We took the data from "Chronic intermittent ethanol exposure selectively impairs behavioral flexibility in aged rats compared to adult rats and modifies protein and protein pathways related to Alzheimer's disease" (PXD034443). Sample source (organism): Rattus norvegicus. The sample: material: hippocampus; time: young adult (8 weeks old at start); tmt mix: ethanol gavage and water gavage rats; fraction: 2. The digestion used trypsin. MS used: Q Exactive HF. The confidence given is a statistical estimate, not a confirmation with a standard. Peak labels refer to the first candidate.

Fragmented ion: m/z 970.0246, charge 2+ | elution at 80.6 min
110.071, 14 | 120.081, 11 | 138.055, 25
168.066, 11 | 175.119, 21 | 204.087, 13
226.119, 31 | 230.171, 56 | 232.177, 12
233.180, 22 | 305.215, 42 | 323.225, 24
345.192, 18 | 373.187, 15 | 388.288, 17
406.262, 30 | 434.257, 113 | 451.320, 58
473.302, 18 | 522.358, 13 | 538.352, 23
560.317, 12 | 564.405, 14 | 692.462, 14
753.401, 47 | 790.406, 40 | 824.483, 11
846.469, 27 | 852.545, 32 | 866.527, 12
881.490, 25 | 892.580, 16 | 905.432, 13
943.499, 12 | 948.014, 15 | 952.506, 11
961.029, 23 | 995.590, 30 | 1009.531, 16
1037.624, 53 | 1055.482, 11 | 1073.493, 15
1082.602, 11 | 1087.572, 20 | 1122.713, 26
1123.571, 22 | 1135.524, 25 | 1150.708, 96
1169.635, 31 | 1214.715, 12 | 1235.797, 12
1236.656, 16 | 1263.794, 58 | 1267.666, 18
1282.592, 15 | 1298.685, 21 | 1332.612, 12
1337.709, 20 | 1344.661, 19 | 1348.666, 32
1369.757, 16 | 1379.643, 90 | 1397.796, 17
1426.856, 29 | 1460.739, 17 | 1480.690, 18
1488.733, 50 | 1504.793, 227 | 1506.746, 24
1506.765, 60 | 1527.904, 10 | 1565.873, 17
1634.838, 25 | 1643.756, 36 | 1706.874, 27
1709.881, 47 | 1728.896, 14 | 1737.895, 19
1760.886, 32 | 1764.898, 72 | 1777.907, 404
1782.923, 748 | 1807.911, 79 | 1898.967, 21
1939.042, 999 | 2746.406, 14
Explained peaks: 120.081 imm. F, 305.215 tag ion, 406.262 a1, 434.257 b1, 451.320 y1, 753.401 y10++, 846.469 y4, 961.029 p-H2O++, 1009.531 y5, 1123.571 y6, 1236.656 y7, 1337.709 b9, 1460.739 a10, 1488.733 b10, 1939.042 p
Candidate: (tmtpro)-EPATINYPFEK(tmtpro) and a sodium ion in place of a proton (+21.982 Da), position not fixed by the fragments
Est. probability: 40%
Alternatives: n/a
Precursor neutral mass: 1938.035 Da